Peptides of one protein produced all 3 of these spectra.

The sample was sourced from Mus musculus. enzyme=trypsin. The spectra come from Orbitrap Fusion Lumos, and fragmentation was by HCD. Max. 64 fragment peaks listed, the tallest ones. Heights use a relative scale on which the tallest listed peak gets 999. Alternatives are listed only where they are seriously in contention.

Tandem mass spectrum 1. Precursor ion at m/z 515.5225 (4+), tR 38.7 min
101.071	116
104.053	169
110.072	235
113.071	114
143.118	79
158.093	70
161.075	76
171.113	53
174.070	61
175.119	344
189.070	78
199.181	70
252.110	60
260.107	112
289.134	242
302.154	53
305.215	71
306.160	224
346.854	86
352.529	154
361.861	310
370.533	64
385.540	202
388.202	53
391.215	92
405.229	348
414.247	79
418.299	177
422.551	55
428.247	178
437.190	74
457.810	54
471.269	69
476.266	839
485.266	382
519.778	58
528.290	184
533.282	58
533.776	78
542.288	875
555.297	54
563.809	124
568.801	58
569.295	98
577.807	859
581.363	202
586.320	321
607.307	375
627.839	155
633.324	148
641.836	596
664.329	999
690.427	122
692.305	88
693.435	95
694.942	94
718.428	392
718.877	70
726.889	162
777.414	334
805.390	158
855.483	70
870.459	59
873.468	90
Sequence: [+304.2071]-LYHHNNAQLGMAVMR
How sure: 0.99
Identified fragments:
  101.071 immonium Q
  104.053 immonium M
  110.072 immonium H
  143.118 int. LG-CO
  158.093 y1-NH3
  161.075 int. GM-CO
  171.113 int. LG
  175.119 y1
  189.070 int. GM
  252.110 int. HN
  260.107 int. GMA
  289.134 y2-NH3
  302.154 int. LGM
  305.215 whole tag
  306.160 y2
  361.861 b6+++
  385.540 b7+++
  388.202 y3-NH3
  405.229 y3
  418.299 b1
  428.247 b4++
  437.190 int. HNNA
  476.266 y4
  485.266 b5++
  533.282 b6-H2O++
  533.776 b6-NH3++
  542.288 b6++
  568.801 b7-H2O++
  569.295 b7-NH3++
  577.807 b7++
  581.363 b2
  607.307 y5
  633.324 b8-NH3++
  641.836 b8++
  664.329 y6
  690.427 a3
  718.428 b3
  726.889 b10++
  777.414 y7
  855.483 b4

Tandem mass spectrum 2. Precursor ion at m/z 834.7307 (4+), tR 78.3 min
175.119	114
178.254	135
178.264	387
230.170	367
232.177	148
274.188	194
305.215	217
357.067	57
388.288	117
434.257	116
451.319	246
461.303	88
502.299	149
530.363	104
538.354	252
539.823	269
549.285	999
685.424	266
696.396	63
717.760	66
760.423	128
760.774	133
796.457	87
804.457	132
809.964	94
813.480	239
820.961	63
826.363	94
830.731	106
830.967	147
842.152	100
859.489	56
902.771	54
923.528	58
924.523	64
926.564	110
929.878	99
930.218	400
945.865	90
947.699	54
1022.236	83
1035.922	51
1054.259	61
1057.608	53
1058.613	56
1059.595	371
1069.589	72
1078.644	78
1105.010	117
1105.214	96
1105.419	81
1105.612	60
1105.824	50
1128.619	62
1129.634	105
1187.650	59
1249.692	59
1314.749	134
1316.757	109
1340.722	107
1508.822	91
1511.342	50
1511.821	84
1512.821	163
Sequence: [+304.2071]-EDPK[+304.2071]PSQEVVK[+304.2071]EMIQFSK[+304.2071]
How sure: 0.99
Identified fragments:
  305.215 whole tag
  434.257 b1
  451.319 y1
  538.354 y2
  539.823 b4++
  549.285 b2
  685.424 y3
  760.423 b8++
  796.457 y4-NH3
  809.964 b9++
  813.480 y4
  859.489 b10++
  926.564 y5
  929.878 y16+++
  1057.608 y6
  1058.613 y6 iso1
  1078.644 b4
  1129.634 y14++

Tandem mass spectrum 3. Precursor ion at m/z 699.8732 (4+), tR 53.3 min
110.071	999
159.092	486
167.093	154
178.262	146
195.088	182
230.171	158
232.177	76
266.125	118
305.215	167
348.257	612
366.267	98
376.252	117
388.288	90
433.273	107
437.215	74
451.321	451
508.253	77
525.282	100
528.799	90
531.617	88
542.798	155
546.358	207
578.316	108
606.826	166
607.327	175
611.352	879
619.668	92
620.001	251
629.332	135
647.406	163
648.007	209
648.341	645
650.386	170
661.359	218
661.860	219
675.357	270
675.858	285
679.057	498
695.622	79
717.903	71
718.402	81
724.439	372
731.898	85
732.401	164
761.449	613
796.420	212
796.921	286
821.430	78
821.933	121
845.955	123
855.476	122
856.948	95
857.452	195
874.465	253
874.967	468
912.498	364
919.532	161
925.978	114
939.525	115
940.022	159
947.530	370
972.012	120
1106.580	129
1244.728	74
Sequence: [+304.2071]-AGLTNWHAGHIEVGHGMIC[+57.0215]K[+304.2071]
How sure: 0.99
Identified fragments:
  110.071 immonium H
  159.092 immonium W
  167.093 int. GH-CO
  195.088 int. GH
  266.125 int. HAG
  305.215 whole tag
  348.257 a1
  376.252 b1
  433.273 b2
  437.215 int. GHIE
  451.321 y1
  525.282 y6++
  542.798 b7++
  546.358 b3
  578.316 b8++
  606.826 b9++
  607.327 b9++ iso1
  611.352 y2
  647.406 b4
  648.007 b16+++
  675.357 b10++
  675.858 b10++ iso1
  695.622 parent-NH3++++
  724.439 y3
  731.898 b11++
  761.449 b5
  796.420 b12++
  796.921 b12++ iso1
  821.430 y12++
  821.933 y12++ iso1
  845.955 b13++
  855.476 y4
  856.948 y13++
  857.452 y13++ iso1
  874.465 b14++
  874.967 b14++ iso1
  912.498 y5
  919.532 a6
  947.530 b6
  1106.580 y7

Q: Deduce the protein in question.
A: Histone-lysine N-methyltransferase Smyd1 (Smyd1, P97443).

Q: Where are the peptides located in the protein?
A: EDPKPSQEVVKEMIQFSK (293-310), LYHHNNAQLGMAVMR (384-398), AGLTNWHAGHIEVGHGMICK (399-418).

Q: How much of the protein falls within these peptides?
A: 53 of 490 residues; coverage 11%.